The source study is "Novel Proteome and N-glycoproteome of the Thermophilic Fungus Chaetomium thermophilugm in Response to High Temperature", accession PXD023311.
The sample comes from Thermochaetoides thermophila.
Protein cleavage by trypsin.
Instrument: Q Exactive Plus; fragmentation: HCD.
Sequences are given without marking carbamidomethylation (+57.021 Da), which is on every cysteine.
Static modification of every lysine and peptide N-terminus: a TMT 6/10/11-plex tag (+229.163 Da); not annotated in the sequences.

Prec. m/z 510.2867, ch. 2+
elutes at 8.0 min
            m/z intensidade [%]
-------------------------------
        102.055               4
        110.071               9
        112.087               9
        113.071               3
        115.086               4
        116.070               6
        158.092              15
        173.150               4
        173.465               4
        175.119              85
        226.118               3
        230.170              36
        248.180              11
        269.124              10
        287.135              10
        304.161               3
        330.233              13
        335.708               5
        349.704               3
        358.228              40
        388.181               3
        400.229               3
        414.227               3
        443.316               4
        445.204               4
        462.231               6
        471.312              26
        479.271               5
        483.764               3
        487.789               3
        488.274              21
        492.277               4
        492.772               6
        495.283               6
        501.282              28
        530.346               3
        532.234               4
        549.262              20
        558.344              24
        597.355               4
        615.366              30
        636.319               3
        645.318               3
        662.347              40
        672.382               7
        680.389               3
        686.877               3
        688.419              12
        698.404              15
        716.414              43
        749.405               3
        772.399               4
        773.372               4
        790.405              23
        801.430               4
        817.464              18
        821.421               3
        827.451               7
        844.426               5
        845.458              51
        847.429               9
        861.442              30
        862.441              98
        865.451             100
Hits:
1) QLSGTER: 99%
Error: -2.1 ppm
Intensity explained: 58%
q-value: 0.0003
Protein's organism: Chaetomium thermophilum
Precursor neutral mass: 1018.559 Da
Stretches of unproven order: none
Peaks accounted for: 102.055 E immonium | 112.087 R-NH3 immonium | 158.092 y1-NH3 | 175.119 y1 | 230.170 tag ion | 287.135 y2-NH3 | 304.161 y2 | 330.233 a1 | 358.228 b1 | 388.181 y3-NH3 | 443.316 a2 | 445.204 y4-NH3 | 462.231 y4 | 471.312 b2 | 501.282 parent-H2O^2 | 530.346 a3 | 532.234 y5-NH3 | 549.262 y5 | 558.344 b3 | 597.355 b4-H2O | 615.366 b4 | 645.318 y6-NH3 | 662.347 y6 | 688.419 a5 | 698.404 b5-H2O | 716.414 b5 | 817.464 a6 | 827.451 b6-H2O | 845.458 b6